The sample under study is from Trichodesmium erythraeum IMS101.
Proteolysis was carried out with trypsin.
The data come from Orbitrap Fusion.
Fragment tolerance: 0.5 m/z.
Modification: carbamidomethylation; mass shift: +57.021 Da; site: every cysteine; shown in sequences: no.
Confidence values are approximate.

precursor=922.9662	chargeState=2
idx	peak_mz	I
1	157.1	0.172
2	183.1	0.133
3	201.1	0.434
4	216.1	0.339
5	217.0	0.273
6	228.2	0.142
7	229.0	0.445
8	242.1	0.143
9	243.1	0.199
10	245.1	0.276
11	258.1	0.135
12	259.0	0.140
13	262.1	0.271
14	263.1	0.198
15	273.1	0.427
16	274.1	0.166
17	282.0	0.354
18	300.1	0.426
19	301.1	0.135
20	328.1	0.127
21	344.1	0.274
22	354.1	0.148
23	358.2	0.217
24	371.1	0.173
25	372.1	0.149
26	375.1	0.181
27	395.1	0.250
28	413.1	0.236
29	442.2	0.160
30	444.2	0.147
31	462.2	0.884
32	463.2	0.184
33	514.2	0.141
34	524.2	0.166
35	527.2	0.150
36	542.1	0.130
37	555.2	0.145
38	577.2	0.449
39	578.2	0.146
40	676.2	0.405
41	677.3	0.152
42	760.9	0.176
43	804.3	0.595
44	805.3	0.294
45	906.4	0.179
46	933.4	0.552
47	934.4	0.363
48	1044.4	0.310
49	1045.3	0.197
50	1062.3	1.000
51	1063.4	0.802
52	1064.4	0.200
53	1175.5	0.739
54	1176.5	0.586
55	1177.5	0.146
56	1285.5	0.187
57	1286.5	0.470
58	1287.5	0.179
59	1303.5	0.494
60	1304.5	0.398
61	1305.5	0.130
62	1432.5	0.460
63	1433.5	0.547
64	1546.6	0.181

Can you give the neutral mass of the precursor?
Computed: 1843.918 Da. Method: (m/z − 1.00728) × 2.

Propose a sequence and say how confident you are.
EVALEQLEEQVDSLSR (prob. 0.99)

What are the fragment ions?
y1-H2O at 157.1, a2 at 201.1, b2 at 229.0, y2-NH3 at 245.1, y2 at 262.1, b3-H2O at 282.0, b3 at 300.1, y3-NH3 at 358.2, y3 at 375.1, b4-H2O at 395.1, b4 at 413.1, y4-H2O at 444.2, y4 at 462.2, y4 isotope at 463.2, a5 at 514.2, b5-H2O at 524.2, b5 at 542.1, y5 at 577.2, y5 isotope at 578.2, y6 at 676.2, y6 isotope at 677.3, y7 at 804.3, y7 isotope at 805.3, y8 at 933.4, y8 isotope at 934.4, y9 at 1062.3, y9 isotope at 1063.4, y10 at 1175.5, y10 isotope at 1176.5, y11-H2O at 1285.5, y11-NH3 at 1286.5, y11-NH3 isotope at 1287.5, y11 at 1303.5, y11 isotope at 1304.5, y12 at 1432.5

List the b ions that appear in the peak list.
b2, b3, b4 and b5.

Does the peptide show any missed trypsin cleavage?
None were missed.

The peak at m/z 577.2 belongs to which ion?
m/z 577.2 is labelled y5, which refers to the last 5 residues (DSLSR), charge 1+.